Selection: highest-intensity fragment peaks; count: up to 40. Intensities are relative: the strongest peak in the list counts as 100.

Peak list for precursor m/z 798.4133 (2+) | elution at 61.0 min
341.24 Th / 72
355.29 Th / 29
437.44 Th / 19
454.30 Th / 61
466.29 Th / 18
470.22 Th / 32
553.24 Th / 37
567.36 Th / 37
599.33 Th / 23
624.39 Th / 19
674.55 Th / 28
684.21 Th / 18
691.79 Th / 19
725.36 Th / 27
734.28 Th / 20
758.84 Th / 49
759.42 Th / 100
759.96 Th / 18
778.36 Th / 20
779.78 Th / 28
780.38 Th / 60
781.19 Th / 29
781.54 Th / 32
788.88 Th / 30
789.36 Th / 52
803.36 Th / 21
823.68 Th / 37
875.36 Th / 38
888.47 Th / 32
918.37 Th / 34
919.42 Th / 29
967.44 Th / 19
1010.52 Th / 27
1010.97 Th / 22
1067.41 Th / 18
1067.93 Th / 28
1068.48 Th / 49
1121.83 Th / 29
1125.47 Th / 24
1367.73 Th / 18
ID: NVFNPSHPGTVITGR, 0.60
Precursor neutral mass: 1594.812 Da
Fragment annotation:
691.79: y_13^2+
778.36: b_7-H2O
789.36: precursor-H2O^2+
875.36: b_8-H2O
1121.83: y_11

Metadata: The sample was sourced from Prymnesium parvum. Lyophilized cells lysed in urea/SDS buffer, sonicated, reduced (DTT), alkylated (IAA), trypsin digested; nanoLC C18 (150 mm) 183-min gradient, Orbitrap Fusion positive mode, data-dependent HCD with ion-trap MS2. Sample conditions: strain: 12B1; material: lyophilized cell pellet; extract: tryptic peptides (urea/SDS lysate). Digestion enzyme: trypsin. Run on Orbitrap Fusion, fragmented with CID. Fragments were measured at unit resolution, so match them within 0.5 m/z.